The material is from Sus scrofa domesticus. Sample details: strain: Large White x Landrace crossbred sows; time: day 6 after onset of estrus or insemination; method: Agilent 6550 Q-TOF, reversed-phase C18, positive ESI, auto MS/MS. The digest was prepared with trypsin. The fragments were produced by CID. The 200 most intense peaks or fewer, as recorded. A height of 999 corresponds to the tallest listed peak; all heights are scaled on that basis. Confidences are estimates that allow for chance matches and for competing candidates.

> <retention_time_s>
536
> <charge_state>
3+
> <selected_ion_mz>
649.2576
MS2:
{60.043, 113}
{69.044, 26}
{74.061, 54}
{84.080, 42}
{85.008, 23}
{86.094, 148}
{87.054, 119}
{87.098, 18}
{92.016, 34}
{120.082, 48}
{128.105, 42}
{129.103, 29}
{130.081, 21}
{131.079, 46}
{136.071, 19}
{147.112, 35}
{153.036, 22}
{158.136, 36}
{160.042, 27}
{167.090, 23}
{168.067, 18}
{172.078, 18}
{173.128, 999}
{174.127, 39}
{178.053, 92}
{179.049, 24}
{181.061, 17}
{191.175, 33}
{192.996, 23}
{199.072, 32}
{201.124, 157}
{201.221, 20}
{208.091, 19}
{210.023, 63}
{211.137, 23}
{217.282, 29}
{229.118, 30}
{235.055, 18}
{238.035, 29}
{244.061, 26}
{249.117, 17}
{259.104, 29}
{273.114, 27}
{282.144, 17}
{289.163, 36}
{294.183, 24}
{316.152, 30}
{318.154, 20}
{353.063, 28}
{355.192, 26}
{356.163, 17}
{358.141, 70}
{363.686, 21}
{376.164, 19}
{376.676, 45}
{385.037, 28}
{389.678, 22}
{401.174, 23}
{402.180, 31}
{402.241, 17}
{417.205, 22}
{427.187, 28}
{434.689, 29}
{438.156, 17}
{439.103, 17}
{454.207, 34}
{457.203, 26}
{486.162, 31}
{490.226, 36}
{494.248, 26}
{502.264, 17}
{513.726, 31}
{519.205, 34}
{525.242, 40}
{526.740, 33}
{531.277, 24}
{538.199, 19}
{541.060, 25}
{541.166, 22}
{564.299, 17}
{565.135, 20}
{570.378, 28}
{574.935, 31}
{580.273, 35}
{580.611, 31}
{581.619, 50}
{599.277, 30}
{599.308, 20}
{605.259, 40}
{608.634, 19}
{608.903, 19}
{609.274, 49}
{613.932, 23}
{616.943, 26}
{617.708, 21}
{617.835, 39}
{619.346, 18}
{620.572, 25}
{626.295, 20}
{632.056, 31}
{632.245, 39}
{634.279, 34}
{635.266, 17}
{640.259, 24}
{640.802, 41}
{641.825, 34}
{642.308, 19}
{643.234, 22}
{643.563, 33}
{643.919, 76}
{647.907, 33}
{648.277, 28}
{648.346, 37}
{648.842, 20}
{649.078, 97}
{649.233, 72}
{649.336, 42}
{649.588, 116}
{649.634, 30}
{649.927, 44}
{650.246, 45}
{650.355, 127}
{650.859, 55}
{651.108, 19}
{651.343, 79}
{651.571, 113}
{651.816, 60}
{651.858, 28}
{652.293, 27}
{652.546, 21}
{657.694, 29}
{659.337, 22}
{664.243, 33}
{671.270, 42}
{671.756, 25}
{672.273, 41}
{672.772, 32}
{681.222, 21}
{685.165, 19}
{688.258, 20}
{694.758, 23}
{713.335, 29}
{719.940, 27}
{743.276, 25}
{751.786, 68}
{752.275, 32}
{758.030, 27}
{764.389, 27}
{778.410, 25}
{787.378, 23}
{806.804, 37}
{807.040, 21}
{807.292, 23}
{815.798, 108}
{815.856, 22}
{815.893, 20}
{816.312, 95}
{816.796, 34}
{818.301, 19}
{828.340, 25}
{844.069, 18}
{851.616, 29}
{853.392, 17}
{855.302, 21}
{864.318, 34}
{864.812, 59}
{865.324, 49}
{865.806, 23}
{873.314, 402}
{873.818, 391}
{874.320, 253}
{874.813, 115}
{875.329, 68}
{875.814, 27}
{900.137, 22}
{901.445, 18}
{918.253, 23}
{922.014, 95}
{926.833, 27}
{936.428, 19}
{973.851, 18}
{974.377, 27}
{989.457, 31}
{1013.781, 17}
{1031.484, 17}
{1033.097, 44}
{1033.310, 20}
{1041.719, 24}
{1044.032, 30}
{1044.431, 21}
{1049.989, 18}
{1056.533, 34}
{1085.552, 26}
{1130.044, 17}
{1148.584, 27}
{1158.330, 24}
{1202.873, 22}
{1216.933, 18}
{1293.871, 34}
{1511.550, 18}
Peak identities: 74.061 (y1^2) | 84.080 (K-NH3 immonium) | 86.094 (L/I immonium) | 87.098 (L/I immonium M+1) | 120.082 (F immonium) | 129.103 (y1-H2O) | 147.112 (y1) | 173.128 (a2) | 201.124 (b2) | 229.118 (internal-LD) | 294.183 (y2) | 316.152 (b3) | 427.187 (b4-H2O) | 454.207 (y3) | 486.162 (b8-H2O^2) | 525.242 (y4) | 565.135 (internal-DEC(cam)C(cam)) | 609.274 (y5-NH3) | 626.295 (y5) | 643.563 (precursor-NH3^3) | 671.270 (y11^2) | 713.335 (y6) | 806.804 (y13-H2O^2) | 807.292 (y13-NH3^2) | 815.798 (y13^2) | 828.340 (y7) | 864.318 (y14-H2O^2) | 864.812 (y14-NH3^2) | 873.314 (y14^2) | 873.818 (y14^2 M+1) | 874.320 (y14^2 M+2) | 1044.431 (y9)
Suggested sequence: SLDEC(cam)C(cam)HSEDSTAC(cam)FK - 98%
Chemical formula: C76H116N22O32S3
Precursor mass error: +11.4 ppm
Matched intensity: 37%
Observed mass: 1944.751 Da